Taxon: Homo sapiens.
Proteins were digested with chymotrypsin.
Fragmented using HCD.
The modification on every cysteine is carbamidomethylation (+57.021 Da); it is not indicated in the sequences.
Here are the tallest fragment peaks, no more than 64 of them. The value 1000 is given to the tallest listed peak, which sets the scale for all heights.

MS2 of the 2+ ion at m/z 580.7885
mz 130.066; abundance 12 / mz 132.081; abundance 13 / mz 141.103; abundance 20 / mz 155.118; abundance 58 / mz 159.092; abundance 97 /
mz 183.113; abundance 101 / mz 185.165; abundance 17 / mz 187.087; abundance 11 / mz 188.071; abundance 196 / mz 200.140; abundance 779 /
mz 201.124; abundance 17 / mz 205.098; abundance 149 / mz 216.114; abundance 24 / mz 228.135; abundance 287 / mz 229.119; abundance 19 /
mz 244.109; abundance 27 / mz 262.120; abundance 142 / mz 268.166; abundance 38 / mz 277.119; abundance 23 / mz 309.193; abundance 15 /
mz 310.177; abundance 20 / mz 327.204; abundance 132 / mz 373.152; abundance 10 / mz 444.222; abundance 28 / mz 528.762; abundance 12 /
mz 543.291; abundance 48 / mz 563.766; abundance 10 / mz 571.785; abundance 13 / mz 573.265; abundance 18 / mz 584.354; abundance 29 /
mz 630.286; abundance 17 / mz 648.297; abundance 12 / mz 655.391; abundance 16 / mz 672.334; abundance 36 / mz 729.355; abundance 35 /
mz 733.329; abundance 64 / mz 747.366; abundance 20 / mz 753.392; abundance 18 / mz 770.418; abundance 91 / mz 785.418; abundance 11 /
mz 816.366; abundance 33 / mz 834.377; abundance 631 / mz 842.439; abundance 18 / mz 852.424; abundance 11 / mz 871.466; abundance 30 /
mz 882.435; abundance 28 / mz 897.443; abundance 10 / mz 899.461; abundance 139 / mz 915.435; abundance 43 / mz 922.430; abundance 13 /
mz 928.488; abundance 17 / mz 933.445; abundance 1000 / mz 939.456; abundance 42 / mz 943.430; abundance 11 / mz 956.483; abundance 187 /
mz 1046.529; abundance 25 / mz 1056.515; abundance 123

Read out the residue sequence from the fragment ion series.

Precursor m/z 580.7885, charge 2+, neutral mass 1159.562 Da.

Reading the y ions from the C-terminus, with water plus a proton (19.018) as the start:
y1 205.098: +186.080 = W
y2 262.120: +57.022 = G
y? 733.329: +471.209 = an unassigned stretch
y? 834.377: +101.048 = T
y? 933.445: +99.068 = V
y? 1046.529: +113.084 = L/I
Interval from the last y ion to the full peptide (MH+): 114.04 = N

For the b series, read from the N-terminus and start from a proton (1.007):
b2 228.135: +227.128 = a gap (could be A + R, or L/I + N, or Q + V, in either order)
b3 327.204: +99.069 = V
b5 584.354: +257.150 = a gap (could be E + K, or R + T, in either order)
b6 655.391: +71.037 = A
b7 770.418: +115.027 = D
b8 899.461: +129.043 = E
b9 956.483: +57.022 = G
Interval from the last b ion to the full peptide (MH+ less H2O): 186.08 = W

b 584.354 plus y 733.329 differs from the neutral mass plus two protons by 156.11 = R

We match the spectrum to NLVTRADEGW, calculated mass 1159.562 Da. The steps do not tell L from I, so the letters chosen there are not shown by the ladders.

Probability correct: 0.99
Fragment ions:
159.092 → imm. W
183.113 → int VT-H2O
187.087 → y1-H2O
200.140 → a2
201.124 → int VT
205.098 → y1
228.135 → b2
244.109 → y2-H2O
262.120 → y2
309.193 → b3-H2O
310.177 → b3-NH3
327.204 → b3
373.152 → y3-H2O
444.222 → int TRAD
571.785 → precursor-H2O²⁺
584.354 → b5
655.391 → b6
733.329 → y6
753.392 → b7-NH3
770.418 → b7
816.366 → y7-H2O
834.377 → y7
871.466 → a8
882.435 → b8-NH3
899.461 → b8
915.435 → y8-H2O
928.488 → a9
933.445 → y8
939.456 → b9-NH3
956.483 → b9
1046.529 → y9